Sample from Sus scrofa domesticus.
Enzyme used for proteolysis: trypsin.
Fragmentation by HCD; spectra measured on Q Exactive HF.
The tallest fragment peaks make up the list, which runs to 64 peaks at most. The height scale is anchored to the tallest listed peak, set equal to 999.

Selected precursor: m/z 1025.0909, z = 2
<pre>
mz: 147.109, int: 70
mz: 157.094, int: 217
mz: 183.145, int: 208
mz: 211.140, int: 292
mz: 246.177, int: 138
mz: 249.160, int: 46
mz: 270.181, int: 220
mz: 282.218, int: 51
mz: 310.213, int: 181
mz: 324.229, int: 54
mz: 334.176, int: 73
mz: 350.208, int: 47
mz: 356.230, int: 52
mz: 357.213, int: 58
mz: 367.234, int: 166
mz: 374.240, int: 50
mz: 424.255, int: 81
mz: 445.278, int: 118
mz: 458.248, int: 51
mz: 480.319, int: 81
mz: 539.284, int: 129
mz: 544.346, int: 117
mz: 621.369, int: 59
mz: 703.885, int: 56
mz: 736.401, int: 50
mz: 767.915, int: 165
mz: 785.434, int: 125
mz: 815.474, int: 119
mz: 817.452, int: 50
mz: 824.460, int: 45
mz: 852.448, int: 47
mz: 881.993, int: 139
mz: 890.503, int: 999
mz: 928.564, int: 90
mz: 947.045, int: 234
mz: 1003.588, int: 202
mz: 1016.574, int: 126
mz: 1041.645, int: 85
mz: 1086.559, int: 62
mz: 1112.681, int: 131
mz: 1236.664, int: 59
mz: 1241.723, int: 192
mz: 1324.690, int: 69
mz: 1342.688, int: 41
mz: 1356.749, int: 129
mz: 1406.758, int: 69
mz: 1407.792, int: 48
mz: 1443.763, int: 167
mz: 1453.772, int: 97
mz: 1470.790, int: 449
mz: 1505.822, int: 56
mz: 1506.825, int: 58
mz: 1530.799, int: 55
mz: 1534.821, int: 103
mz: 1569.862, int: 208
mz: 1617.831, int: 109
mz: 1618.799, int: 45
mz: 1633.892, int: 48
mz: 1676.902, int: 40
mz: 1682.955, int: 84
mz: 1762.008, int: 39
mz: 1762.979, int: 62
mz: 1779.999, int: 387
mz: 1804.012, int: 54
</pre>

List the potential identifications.
#1 [+43.0058]-LLPLVNDEALIRDVAQVK, 90%

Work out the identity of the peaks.
b2 = 270.181; int(PLV) = 310.213; int(LPL) = 324.229; y3-H2O = 356.230; y3-NH3 = 357.213; b3 = 367.234; y3 = 374.240; int(PLVN) = 424.255; y4 = 445.278; b4 = 480.319; int(PLVND) = 539.284; y5 = 544.346; y11^2 = 621.369; y14^2 = 785.434; y7 = 815.474; y16-NH3^2 = 881.993; y16^2 = 890.503; y8 = 928.564; y17^2 = 947.045; prec-NH3^2 = 1016.574; y9 = 1041.645; y10 = 1112.681; y11 = 1241.723; y12 = 1356.749; y13-NH3 = 1453.772; y13 = 1470.790; b13 = 1505.822; b13 13C = 1506.825; y14 = 1569.862; y15 = 1682.955; y16-NH3 = 1762.979; y16 = 1779.999; b16 = 1804.012

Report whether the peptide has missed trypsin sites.
1, namely after R12.